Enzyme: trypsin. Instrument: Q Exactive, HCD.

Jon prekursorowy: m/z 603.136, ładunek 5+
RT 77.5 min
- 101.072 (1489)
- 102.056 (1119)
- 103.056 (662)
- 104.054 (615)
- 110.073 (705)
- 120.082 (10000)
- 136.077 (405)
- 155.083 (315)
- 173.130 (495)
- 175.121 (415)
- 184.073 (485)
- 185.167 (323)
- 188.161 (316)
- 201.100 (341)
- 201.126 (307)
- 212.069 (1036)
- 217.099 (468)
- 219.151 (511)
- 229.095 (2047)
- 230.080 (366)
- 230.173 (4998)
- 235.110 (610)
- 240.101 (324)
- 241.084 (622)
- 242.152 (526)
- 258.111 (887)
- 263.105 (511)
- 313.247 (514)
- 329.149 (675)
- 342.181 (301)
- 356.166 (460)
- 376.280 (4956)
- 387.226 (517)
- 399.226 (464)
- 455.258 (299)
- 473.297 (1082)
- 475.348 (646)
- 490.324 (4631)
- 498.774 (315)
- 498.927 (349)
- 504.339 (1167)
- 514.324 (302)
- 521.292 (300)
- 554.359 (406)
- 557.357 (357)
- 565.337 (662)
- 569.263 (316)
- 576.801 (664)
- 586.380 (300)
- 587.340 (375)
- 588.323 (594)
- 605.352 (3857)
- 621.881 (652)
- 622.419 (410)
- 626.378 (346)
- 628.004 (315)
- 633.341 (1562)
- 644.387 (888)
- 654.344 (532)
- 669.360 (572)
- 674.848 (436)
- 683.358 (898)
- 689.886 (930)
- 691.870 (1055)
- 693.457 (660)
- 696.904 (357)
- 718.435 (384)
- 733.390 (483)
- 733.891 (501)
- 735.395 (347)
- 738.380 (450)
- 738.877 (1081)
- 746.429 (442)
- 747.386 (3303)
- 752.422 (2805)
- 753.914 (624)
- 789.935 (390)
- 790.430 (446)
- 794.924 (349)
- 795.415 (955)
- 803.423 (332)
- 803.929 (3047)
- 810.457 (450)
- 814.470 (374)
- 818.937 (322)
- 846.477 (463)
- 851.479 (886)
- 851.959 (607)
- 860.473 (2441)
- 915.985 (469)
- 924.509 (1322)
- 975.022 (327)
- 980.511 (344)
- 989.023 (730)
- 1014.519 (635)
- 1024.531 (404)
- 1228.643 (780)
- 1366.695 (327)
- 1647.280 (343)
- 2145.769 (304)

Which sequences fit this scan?
1. NNIDK[TMT6plex]LEGDHQLIQEALVFDNK[TMT6plex] - confident, 99%

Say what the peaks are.
immonium F: 120.082
whole tag: 230.173
y1: 376.280
y2: 490.324
y3: 605.352
b11++: 747.386
b12++: 803.929
y4: 752.422
b13++: 860.473
b2: 229.095
immonium Q: 101.072
b14++: 924.509
immonium E: 102.056
y2-NH3: 473.297
b11-NH3++: 738.877
b2-NH3: 212.069
b12-NH3++: 795.415
b10++: 683.358
internal QE: 258.111
b9: 1228.643
b15++: 989.023
immonium H: 110.073
internal QEA: 329.149
internal FD-CO: 235.110
b13-NH3++: 851.959
y3-NH3: 588.323
internal QL: 242.152
internal FD: 263.105
b14-NH3++: 915.985
b5-NH3++: 399.226
b11-H2O++: 738.380
b10-NH3++: 674.848
y3-H2O: 587.340
b5: 814.470
internal DN: 230.080
b12-H2O++: 794.924
y4-NH3: 735.395
b15-NH3++: 980.511
a2: 201.100
internal QE-H2O: 240.101
b3: 342.181
internal IDK[TMT6plex]: 586.380

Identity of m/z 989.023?
At m/z 989.023 the ion is b15++, which denotes the first 15 residues (NNIDKLEGDHQLIQE), charge 2+.